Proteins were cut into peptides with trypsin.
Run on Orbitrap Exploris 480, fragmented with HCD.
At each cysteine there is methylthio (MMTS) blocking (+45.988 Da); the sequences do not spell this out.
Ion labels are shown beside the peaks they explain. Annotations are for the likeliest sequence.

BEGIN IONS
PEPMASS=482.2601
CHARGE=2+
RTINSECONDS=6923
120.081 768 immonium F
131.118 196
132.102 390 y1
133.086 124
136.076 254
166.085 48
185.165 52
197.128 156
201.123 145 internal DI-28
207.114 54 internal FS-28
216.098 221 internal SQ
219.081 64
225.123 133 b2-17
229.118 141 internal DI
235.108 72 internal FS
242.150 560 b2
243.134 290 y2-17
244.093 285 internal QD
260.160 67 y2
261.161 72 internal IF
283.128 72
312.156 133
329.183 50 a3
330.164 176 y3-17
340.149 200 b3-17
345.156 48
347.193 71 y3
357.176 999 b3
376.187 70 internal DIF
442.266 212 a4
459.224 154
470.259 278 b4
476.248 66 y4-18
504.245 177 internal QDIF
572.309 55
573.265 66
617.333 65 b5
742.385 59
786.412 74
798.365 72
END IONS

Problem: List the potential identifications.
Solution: LQDIFSQL
ID confidence: near certain, 99%
Alternatives: none

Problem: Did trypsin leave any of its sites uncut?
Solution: None.

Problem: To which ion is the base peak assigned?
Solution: The peak at m/z 357.176 belongs to b3, i.e. the first 3 residues (LQD), charge 1+.

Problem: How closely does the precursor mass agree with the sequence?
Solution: The mass error is -1.7 ppm, as the calculated m/z is 482.2609.

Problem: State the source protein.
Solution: Dynamin-type G domain-containing protein (AXG93_2415s1630, A0A176VW38), residues 47 to 54.